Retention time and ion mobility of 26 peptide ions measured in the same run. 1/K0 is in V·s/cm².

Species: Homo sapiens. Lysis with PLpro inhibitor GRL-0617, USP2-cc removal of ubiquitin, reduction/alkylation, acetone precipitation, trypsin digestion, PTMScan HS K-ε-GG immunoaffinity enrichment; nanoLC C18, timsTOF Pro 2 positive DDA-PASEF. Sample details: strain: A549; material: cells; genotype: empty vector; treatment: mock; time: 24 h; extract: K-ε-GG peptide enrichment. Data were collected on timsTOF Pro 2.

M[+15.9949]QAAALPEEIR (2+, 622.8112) RT 29.4 min; 1/K0 = 0.904
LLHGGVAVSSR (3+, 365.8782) RT 20.8 min; 1/K0 = 0.723
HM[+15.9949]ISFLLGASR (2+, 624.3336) RT 34.3 min; 1/K0 = 0.882
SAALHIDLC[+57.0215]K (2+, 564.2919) RT 28.9 min; 1/K0 = 0.831
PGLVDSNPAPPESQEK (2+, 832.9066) RT 25.5 min; 1/K0 = 1.001
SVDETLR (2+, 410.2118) RT 19.8 min; 1/K0 = 0.716
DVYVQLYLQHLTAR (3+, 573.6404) RT 43.1 min; 1/K0 = 0.812
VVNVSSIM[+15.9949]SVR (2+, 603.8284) RT 29.2 min; 1/K0 = 0.862
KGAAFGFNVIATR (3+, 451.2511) RT 35.1 min; 1/K0 = 0.766
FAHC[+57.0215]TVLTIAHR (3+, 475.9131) RT 26.2 min; 1/K0 = 0.744
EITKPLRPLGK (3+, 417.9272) RT 22.3 min; 1/K0 = 0.733
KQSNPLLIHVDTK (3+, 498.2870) RT 27.2 min; 1/K0 = 0.775
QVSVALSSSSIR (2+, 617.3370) RT 29.0 min; 1/K0 = 0.876
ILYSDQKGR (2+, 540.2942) RT 20.4 min; 1/K0 = 0.817
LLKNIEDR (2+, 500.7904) RT 22.7 min; 1/K0 = 0.792
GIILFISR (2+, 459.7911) RT 42.0 min; 1/K0 = 0.786
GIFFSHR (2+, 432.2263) RT 27.4 min; 1/K0 = 0.754
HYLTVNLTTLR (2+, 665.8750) RT 34.8 min; 1/K0 = 0.925
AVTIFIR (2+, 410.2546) RT 34.8 min; 1/K0 = 0.735
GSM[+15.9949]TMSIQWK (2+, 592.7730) RT 31.4 min; 1/K0 = 0.840
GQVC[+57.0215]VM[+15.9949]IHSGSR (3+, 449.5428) RT 20.6 min; 1/K0 = 0.716
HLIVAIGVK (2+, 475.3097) RT 30.4 min; 1/K0 = 0.814
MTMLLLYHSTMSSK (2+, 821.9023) RT 38.2 min; 1/K0 = 1.069
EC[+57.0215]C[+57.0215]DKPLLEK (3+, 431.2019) RT 20.8 min; 1/K0 = 0.737
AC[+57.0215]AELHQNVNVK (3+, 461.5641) RT 19.8 min; 1/K0 = 0.761
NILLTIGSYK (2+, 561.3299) RT 39.6 min; 1/K0 = 0.834